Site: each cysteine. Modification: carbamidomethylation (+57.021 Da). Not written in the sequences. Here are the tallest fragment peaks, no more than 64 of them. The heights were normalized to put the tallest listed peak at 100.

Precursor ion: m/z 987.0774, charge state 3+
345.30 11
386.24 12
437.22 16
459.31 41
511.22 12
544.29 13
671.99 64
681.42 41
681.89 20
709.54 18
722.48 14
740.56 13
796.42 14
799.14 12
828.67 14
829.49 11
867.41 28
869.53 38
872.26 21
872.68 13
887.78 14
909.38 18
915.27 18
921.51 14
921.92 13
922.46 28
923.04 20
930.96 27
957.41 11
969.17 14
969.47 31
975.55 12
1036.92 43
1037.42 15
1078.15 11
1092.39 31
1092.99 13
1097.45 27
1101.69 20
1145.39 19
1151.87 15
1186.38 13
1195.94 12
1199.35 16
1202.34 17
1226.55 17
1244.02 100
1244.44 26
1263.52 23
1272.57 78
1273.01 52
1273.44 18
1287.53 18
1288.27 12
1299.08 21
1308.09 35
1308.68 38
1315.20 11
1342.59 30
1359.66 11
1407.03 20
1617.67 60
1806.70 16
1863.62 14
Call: GSAEAGPSTEPDDKCDGGMTEADHGTPAAK
Match confidence: 99%
PTMs: only the fixed ones
Formula: C117H183N35O51S2
Calculated mass: 2958.2244 Da
Precursor error: -4.7 ppm
Intensity explained: 50%
Bonds covered: 15 of 29
Protein: AAA domain-containing protein (AB1Y20_020639, A0AB34JVR8)
Protein positions: 343-372
Measured neutral mass: 2958.210 Da
Annotation:
  1244.02 y24^2+
  1272.57 y25^2+
  671.99 b14^2+ or y14^2+
  1617.67 y16 or b16
  1036.92 y20^2+
  681.42 y7
  1308.09 y26^2+
  1342.59 y14 or b14
  867.41 y9
  1097.45 y11
  930.96 y18^2+
  1263.52 y25-18^2+
  1299.08 y26-18^2+
  1407.03 b29^2+
  1101.69 y21^2+
  923.04 b19-18^2+
  1287.53 b26^2+
  1151.87 y22^2+
  796.42 y8
  544.29 y6
  872.68 y26^3+
  921.92 y18-18^2+
  386.24 y4
  1195.94 y23^2+

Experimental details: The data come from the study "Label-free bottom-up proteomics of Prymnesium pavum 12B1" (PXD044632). Sample: Prymnesium parvum. Sample conditions: strain: 12B1; material: lyophilized cell pellet; extract: tryptic peptides (urea/SDS lysate). Protein cleavage by trypsin. Fragmentation was carried out by CID, with Orbitrap Fusion as the instrument. Low-resolution MS/MS; allow 0.5 m/z on fragment masses.